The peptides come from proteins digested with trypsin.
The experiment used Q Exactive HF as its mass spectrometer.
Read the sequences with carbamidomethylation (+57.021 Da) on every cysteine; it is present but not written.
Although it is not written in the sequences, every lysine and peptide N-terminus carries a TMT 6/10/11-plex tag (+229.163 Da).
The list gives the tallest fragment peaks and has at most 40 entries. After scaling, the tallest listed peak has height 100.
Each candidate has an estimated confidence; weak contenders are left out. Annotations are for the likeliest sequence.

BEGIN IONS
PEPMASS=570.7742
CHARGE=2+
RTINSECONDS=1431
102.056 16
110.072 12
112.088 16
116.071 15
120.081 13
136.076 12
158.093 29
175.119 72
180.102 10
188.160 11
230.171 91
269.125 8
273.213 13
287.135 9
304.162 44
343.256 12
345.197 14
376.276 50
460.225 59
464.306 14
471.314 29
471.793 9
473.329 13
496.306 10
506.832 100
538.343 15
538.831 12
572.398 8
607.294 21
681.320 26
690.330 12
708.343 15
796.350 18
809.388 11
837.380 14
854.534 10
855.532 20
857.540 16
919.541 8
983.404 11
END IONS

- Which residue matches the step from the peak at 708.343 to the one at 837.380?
  Between the peaks lies a gap of 129.037, matching glutamate (E), for which the residue mass is 129.043.

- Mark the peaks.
  * 175.119 = y1
* 304.162 = y2
* 681.320 = y5
* 796.350 = y6
* 345.197 = b1
* 460.225 = b2
* 607.294 = b3
* 708.343 = b4
* 837.380 = b5
* 158.093 = y1-NH3
* 287.135 = y2-NH3
* 690.330 = b4-H2O
* 809.388 = a5
* 102.056 = imm(E)
* 112.088 = imm(R-NH3)
* 120.081 = imm(F)
* 230.171 = cleaved tag

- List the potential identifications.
  DDFTEER (secure, 99%)